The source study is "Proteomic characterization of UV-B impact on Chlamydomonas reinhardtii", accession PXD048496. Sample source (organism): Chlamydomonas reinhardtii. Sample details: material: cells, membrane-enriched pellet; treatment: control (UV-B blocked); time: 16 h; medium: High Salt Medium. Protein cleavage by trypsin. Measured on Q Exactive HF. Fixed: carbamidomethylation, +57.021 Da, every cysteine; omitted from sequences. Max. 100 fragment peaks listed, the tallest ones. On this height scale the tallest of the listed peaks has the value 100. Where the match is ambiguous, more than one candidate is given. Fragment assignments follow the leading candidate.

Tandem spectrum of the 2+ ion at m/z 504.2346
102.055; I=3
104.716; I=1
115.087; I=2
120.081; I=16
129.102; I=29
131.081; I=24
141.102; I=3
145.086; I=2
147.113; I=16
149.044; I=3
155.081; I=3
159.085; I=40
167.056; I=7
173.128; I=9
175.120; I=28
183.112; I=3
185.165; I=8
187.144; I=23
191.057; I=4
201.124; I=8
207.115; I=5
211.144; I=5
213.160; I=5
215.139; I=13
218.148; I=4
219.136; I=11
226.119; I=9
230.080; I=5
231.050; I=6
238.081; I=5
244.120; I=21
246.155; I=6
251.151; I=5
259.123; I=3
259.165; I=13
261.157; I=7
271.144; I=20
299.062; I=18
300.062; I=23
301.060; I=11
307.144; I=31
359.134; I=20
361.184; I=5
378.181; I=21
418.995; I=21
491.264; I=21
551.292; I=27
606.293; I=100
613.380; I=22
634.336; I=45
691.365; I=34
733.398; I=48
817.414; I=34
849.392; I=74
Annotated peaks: 147.11 (y1 +K), 307.14 (y2 +C), 378.18 (y3 +A), 491.26 (y4 +L), 606.29 (y5 +D), 849.39 (y7 +GW), 129.10 (y1-H2O), 131.08 (a2), 359.13 (int GWD)
First choice: SAGWDLACK (99%)
Mods: only the fixed ones; Elemental formula: C43H66N12O14S; Precursor error: +0.4 ppm; Explained intensity: 36%; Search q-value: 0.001; Neutral mass: 1006.455 Da; Stretches of unproven order: S1-A2, G3-W4